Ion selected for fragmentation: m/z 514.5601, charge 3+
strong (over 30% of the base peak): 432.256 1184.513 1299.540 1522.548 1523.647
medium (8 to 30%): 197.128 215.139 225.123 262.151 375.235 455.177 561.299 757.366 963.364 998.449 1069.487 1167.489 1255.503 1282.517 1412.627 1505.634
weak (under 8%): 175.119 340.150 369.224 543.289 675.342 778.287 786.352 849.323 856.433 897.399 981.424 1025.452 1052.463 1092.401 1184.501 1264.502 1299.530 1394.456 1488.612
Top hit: ELDDATEANEGLSR and a sodium ion in place of a proton (+21.982 Da), position not fixed by the fragments (probable)
Protein: Myosin-10 (MYH10, P35580); Protein's organism: Homo sapiens; Observed mass: 1540.658 Da
Marked peaks:
m/z 175.119: y1
m/z 262.151: y2
m/z 375.235: y3
m/z 432.256: y4
m/z 561.299: y5
m/z 675.342: y6
m/z 897.399: y8
m/z 998.449: y9
m/z 1069.487: y10
m/z 1184.513: y11
m/z 1299.540: y12
m/z 1412.627: y13
m/z 543.289: y5-H2O
m/z 981.424: y9-NH3
m/z 1052.463: y10-NH3
m/z 1167.489: y11-NH3
m/z 1282.517: y12-NH3
m/z 225.123: b2-H2O
m/z 340.150: b3-H2O
m/z 455.177: b4-H2O
m/z 778.287: b7-H2O
m/z 849.323: b8-H2O
m/z 963.364: b9-H2O
m/z 1092.401: b10-H2O
m/z 215.139: a2

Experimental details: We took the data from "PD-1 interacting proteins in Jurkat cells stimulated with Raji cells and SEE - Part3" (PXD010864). Sample from Homo sapiens. Affinity purification-mass spectrometry of Twin-Strep-tagged PD-1 expressed in Jurkat T cells to define the PD-1 interactome after contact with Raji B cells, with or without PD-L1 and the superantigen SEE. Cells were lysed before or 2 and 5 min after contact, with untagged PD-1 Jurkat cells as specificity controls, in three biological replicates. The runs here are peak lists from data-dependent runs used for spectral library building. The sample: strain: Jurkat T cells with Raji B cells; material: cell lysate; extract: Strep-Tactin affinity purification of PD-1 complexes. The peptides come from proteins digested with trypsin. Acquired on Orbitrap Fusion Lumos. The software merged each recognised isotope cluster into one peak at charge 1.